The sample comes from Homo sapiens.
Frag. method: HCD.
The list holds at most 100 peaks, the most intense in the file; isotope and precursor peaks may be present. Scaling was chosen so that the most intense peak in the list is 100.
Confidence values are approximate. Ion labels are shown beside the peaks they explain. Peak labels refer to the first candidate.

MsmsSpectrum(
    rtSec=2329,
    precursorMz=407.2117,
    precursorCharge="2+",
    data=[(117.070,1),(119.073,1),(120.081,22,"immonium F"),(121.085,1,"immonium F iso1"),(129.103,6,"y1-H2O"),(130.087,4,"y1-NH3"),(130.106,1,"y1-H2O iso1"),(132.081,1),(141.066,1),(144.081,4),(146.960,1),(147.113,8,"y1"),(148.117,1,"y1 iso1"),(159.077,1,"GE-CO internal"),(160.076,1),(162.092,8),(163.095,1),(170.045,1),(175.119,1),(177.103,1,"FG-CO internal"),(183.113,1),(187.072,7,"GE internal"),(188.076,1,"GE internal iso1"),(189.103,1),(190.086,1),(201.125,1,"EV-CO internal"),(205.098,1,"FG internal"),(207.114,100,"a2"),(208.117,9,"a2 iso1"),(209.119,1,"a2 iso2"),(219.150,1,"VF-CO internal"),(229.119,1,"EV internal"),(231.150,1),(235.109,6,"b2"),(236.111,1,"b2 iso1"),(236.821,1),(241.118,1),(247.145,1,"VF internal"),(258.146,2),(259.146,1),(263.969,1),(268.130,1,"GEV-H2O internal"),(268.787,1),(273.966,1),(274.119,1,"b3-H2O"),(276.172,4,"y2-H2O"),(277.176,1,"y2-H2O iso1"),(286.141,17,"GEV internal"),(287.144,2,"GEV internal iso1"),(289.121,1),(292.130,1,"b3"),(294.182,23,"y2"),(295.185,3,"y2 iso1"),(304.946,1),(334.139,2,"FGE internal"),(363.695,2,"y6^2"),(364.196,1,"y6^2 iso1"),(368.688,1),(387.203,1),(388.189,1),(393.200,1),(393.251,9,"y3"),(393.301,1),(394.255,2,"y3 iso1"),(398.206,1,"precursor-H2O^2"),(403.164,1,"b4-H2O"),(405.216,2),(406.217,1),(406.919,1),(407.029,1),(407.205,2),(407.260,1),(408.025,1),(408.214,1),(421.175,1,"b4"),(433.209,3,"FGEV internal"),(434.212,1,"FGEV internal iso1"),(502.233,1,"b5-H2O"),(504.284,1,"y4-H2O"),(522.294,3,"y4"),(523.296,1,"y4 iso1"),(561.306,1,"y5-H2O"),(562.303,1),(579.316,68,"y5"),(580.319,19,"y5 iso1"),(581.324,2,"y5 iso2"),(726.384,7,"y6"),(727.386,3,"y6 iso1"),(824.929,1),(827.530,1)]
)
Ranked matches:
1. SFGEVFK | 99%
Formula: C39H56N8O11 | Monoisotopic mass: 812.4069 Da | Intensity explained: 92% | Neutral mass: 812.409 Da | Order not shown by the fragments: none